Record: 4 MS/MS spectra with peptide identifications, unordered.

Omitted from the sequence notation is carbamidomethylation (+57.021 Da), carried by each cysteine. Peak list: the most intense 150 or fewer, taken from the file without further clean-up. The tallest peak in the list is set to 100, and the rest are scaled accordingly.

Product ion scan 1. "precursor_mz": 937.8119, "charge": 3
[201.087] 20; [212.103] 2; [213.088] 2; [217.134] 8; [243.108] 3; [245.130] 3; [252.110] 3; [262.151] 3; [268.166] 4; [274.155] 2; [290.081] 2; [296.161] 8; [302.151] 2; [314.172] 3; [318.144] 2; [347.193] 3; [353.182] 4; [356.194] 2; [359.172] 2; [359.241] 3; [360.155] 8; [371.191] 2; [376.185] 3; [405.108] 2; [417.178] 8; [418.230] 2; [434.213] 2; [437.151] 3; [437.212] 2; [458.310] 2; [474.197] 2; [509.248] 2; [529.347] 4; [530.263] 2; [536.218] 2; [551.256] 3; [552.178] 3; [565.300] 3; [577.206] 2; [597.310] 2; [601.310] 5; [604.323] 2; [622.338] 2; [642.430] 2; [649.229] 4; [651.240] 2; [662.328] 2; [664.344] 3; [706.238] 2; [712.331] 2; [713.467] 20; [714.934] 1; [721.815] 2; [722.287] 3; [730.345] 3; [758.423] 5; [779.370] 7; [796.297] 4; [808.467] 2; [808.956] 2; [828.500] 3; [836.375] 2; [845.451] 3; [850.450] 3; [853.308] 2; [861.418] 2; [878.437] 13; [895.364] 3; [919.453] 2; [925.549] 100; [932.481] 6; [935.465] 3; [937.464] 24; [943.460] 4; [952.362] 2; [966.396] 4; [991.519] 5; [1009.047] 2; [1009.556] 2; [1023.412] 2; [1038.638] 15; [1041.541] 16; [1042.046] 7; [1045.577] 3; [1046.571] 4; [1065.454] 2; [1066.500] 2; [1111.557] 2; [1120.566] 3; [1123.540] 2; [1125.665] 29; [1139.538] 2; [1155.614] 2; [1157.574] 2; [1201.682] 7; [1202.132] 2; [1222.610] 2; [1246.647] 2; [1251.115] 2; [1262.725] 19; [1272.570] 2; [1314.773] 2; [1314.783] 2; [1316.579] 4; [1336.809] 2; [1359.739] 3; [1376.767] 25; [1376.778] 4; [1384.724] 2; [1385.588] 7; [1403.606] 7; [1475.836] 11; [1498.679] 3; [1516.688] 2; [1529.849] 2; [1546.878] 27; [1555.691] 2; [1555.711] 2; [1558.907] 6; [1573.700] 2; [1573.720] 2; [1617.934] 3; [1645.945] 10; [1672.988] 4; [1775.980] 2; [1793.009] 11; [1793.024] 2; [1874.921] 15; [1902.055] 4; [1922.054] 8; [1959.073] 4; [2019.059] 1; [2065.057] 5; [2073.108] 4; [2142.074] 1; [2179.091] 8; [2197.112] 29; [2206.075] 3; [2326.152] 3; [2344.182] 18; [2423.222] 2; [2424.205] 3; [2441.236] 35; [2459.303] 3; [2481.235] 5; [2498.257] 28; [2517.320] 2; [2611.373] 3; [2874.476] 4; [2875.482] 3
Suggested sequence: EALGPFDCEFVAVNHSIPDALAVAIR
Confidence in the match: confident, 99%
Alternatives: nothing close
Mods: only the fixed ones
Explained peaks: 201.087 b2; 213.088 internal-PD; 217.134 internal-PF-28; 245.130 internal-PF; 252.110 internal-NH; 268.166 internal-LGP; 290.081 internal-CE; 296.161 b3-18; 302.151 internal-GPF; 314.172 b3; 353.182 b4-18; 359.241 y3; 360.155 internal-PFD; 371.191 b4; 376.185 internal-EFV; 405.108 internal-DCE; 417.178 internal-GPFD; 437.151 internal-CEF; 458.310 y4; 529.347 y5; 536.218 internal-CEFV; 552.178 internal-FDCE; 597.310 b6-18; 642.430 y6; 649.229 internal-PFDCE; 712.331 b7-18; 713.467 y7; 730.345 b7; 796.297 internal-PFDCEF; 828.500 y8; 925.549 y9; 1038.638 y10; 1041.541 y19^2; 1042.046 y19^2+i; 1125.665 y11; 1262.725 y12; 1359.739 y13-17; 1376.767 y13; 1475.836 y14; 1529.849 y15-17; 1546.878 y15; 1645.945 y16; 1775.980 y17-17; 1793.009 y17; 1922.054 y18; 2065.057 y19-17; 2179.091 y20-18; 2197.112 y20; 2326.152 y21-18; 2344.182 y21; 2423.222 y22-18; 2441.236 y22; 2481.235 y23-17; 2498.257 y23

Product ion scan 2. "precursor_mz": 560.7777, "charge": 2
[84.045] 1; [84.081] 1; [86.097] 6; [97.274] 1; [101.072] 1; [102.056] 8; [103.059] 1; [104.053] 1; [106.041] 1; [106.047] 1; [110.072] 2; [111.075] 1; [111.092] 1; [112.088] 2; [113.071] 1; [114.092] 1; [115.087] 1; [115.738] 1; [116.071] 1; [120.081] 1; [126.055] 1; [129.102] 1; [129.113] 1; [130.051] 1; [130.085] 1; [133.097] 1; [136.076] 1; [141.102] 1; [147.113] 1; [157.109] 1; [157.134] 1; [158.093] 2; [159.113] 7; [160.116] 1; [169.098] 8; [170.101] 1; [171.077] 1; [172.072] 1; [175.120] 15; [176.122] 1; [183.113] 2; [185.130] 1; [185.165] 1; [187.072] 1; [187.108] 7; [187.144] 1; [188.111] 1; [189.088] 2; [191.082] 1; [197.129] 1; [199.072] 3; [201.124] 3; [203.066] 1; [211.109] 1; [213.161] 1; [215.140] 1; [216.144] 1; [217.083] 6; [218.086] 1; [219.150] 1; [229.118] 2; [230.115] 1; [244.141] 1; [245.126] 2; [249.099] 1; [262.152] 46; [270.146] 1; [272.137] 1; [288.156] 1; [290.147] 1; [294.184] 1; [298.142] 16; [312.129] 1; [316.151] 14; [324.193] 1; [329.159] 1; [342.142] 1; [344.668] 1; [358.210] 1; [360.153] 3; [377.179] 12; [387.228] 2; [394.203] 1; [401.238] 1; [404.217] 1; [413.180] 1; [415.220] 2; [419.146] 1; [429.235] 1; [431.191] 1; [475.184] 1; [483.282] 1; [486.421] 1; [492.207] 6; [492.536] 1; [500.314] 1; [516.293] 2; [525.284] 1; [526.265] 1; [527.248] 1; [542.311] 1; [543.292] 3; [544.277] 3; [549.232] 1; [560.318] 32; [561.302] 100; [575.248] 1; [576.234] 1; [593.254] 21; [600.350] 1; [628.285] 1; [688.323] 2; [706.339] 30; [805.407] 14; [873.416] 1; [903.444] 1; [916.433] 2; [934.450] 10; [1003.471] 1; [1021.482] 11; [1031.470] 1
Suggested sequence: VSEVLTDSDR
Confidence in the match: confident, 99%
Alternatives: nothing close
Mods: none
Explained peaks: 84.045 immonium E-18; 86.097 immonium L/I; 102.056 immonium E; 103.059 immonium E+i; 112.088 immonium R-17; 129.113 immonium R; 157.109 y1-18; 158.093 y1-17; 159.113 a2; 160.116 a2+i; 169.098 b2-18; 170.101 b2-18+i; 175.120 y1; 176.122 y1+i; 185.165 internal-VL-28; 187.108 b2; 187.144 internal-LT-28; 188.111 b2+i; 189.088 internal-SE-28; 197.129 internal-LT-18; 199.072 internal-SE-18; 201.124 internal-EV-28; 203.066 internal-DS; 211.109 internal-EV-18; 213.161 internal-VL; 215.140 internal-LT; 216.144 internal-LT+i; 217.083 internal-SE; 218.086 internal-SE+i; 229.118 internal-EV; 272.137 y2-18; 288.156 a3; 290.147 y2; 298.142 b3-18; 316.151 b3; 344.668 y6-18^2; 360.153 y3-17; 377.179 y3; 387.228 a4; 394.203 y7-18^2; 415.220 b4; 429.235 internal-SEVL; 475.184 y4-17; 492.207 y4; 575.248 y5-18; 576.234 y5-17; 593.254 y5; 688.323 y6-18; 706.339 y6; 805.407 y7; 916.433 y8-18; 934.450 y8; 1003.471 y9-18; 1021.482 y9

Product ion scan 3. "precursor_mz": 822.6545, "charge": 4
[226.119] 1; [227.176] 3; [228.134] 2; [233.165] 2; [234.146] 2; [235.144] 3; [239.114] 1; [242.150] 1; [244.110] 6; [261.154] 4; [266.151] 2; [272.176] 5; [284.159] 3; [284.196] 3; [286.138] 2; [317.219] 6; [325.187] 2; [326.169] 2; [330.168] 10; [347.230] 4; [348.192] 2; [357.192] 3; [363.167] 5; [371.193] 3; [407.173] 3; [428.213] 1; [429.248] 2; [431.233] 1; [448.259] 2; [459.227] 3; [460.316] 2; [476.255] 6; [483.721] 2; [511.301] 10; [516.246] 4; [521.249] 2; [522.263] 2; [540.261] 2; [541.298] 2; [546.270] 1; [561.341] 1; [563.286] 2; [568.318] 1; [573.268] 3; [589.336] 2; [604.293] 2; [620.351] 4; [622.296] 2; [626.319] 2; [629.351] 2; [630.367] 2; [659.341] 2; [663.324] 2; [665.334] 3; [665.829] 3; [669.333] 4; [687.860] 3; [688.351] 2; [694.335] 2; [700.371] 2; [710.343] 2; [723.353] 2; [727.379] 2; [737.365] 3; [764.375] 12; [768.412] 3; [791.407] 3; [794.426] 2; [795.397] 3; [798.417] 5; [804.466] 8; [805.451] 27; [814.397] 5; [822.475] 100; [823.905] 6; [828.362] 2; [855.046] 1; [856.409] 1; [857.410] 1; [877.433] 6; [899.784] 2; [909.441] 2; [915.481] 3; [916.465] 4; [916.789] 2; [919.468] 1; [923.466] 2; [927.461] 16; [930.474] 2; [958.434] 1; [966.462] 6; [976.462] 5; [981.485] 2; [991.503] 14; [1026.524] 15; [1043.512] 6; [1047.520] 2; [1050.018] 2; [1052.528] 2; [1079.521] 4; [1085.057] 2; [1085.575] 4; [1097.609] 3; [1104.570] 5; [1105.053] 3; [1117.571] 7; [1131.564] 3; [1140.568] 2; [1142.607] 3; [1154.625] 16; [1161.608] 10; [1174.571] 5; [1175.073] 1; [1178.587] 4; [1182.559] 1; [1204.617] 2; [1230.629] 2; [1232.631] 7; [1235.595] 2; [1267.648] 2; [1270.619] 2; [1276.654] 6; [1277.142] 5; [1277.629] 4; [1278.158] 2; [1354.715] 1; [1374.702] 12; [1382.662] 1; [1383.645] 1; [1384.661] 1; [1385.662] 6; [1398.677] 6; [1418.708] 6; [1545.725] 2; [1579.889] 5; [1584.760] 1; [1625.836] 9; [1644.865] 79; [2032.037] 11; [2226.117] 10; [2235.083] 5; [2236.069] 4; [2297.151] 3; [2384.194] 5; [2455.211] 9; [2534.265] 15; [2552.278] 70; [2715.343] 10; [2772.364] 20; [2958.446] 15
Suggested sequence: TDIWGYPASAGHTAGTDLVGYKVEATDGHIGK
Confidence in the match: confident, 99%
Alternatives: nothing close
Mods: none
Explained peaks: 239.114 internal-HT; 244.110 internal-WG; 317.219 y3; 330.168 b3; 357.192 internal-IWG; 407.173 internal-WGY; 448.259 internal-VGYK; 511.301 y5; 516.246 b4; 521.249 internal-PASAGH; 573.268 b5; 626.319 y6; 659.341 y12^2; 687.860 y13^2; 710.343 y7-17; 727.379 y7; 795.397 y24^3; 798.417 y8; 909.441 y9-18; 927.461 y9; 930.474 y18^2; 1026.524 y10; 1085.057 y21^2; 1104.570 y22-18^2; 1105.053 y22-17^2; 1131.564 b22^2; 1140.568 y23-17^2; 1154.625 y11; 1267.648 y26-18^2; 1276.654 y26^2; 1374.702 y13; 1584.760 y31-18^2; 2032.037 y20; 2226.117 y22; 2297.151 y23; 2384.194 y24; 2455.211 y25; 2534.265 y26-18; 2552.278 y26; 2715.343 y27; 2772.364 y28; 2958.446 y29

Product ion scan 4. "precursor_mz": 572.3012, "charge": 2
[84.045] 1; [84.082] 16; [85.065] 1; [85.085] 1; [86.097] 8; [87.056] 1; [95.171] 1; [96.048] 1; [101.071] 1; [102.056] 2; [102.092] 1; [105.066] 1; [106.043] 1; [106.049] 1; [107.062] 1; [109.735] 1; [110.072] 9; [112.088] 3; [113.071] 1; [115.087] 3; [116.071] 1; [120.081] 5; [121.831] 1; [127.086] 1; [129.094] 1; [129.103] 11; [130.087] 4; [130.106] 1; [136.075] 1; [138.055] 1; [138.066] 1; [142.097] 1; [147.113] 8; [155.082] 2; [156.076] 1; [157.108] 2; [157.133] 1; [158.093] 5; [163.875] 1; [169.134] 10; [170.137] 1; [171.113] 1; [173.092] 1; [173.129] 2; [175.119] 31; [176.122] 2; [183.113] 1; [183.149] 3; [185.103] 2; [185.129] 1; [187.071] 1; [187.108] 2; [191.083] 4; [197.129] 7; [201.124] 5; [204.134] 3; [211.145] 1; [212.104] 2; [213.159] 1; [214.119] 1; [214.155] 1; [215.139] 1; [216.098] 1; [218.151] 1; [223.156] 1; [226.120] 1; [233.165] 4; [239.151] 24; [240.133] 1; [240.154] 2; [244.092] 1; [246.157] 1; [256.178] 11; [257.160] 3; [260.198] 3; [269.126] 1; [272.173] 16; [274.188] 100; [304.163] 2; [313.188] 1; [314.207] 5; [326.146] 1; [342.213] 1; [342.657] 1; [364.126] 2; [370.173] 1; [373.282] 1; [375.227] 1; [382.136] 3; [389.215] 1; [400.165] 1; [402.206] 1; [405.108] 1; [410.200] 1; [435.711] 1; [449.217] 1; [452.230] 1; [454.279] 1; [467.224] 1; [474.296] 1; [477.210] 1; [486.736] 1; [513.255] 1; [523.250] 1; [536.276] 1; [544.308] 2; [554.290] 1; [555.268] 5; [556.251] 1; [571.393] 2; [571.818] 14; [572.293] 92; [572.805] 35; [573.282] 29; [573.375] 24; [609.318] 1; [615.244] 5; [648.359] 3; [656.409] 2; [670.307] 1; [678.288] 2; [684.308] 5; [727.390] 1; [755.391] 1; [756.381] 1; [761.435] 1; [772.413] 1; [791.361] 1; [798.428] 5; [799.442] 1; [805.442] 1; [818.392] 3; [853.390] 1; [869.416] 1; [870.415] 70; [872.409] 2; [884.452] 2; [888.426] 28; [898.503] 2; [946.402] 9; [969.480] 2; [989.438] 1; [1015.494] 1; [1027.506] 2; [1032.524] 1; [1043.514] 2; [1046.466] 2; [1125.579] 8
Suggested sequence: VRPICEDVR
Confidence in the match: confident, 99%
Alternatives: nothing close
Mods: only the fixed ones
Explained peaks: 84.045 immonium E-18; 86.097 immonium L/I; 102.056 immonium E; 112.088 immonium R-17; 157.108 y1-18; 158.093 y1-17; 175.119 y1; 176.122 y1+i; 183.149 internal-PI-28; 211.145 internal-PI; 239.151 b2-17; 240.154 b2-17+i; 256.178 b2; 257.160 y2-17; 274.188 y2; 389.215 y3; 405.108 internal-CED; 435.711 b7^2; 609.318 b5-17; 615.244 internal-PICED; 678.288 y5; 727.390 a6; 755.391 b6; 853.390 b7-17; 870.415 b7; 888.426 y7; 969.480 b8; 1027.506 y8-17

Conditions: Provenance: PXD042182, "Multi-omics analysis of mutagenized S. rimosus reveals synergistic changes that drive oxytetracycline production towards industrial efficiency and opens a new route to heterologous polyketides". Sampled organism(s): Streptomyces rimosus subsp. rimosus. The proteins had been digested by trypsin. Recorded on Q Exactive HF. Where isotope peaks gave a fragment's charge, it was converted to its singly charged m/z.